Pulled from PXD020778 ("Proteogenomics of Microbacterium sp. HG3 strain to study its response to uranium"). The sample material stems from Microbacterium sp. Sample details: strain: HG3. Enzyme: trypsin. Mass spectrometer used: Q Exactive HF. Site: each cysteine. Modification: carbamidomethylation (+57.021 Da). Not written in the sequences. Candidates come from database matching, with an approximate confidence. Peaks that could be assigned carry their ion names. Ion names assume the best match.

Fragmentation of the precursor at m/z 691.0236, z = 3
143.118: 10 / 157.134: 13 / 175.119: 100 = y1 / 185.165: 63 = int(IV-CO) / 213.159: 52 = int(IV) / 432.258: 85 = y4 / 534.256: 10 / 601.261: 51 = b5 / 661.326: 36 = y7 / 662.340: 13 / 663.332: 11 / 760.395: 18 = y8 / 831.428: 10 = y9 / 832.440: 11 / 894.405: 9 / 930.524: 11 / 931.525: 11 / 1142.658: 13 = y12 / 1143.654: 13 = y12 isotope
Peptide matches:
#1 EAREDGRDIVVAVGGDGTVR: 0.90
Molecular formula: C84H143N29O32
Error: +1.7 ppm
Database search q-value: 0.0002
Stretches of unproven order: E1-D5, G6-D8, I9-V11, G14-D16, G17-V19